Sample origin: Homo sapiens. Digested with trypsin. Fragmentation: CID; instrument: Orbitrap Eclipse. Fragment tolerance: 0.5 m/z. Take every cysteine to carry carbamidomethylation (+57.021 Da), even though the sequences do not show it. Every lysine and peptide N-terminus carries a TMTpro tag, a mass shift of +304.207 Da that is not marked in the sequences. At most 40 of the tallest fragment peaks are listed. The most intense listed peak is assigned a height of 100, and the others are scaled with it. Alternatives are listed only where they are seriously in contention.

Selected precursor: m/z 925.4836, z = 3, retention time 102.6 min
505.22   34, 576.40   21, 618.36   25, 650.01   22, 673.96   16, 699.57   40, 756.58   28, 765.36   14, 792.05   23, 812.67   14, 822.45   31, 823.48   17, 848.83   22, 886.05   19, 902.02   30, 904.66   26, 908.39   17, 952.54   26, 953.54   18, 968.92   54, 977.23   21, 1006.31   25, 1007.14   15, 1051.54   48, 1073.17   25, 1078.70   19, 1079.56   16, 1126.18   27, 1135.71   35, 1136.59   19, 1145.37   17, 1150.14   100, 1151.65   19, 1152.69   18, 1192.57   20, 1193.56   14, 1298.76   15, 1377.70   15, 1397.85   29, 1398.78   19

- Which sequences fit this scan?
  LELYSQLFVGGAGGQQGFLGCIR
Reliability: probable
Next best: none

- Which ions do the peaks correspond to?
  y4 at 505.22 | b7(2+) at 576.40 | y5 at 618.36 | b8(2+) at 650.01 | b9(2+) at 699.57 | b11(2+) at 756.58 | y6 at 765.36 | b12(2+) at 792.05 | y16(2+) at 812.67 | y7 at 822.45 | b16(2+) at 977.23 | y9 at 1078.70 | y9+i at 1079.56 | b19(2+) or y10 at 1135.71 | b7 at 1151.65 | y11 at 1192.57 | y11+i at 1193.56 | b8 at 1298.76 | y14 at 1377.70 | b9 at 1397.85 | b9+i at 1398.78

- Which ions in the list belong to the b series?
  b7, b8, b9, b11, b12 and b16.

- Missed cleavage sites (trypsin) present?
  Missed sites: 0.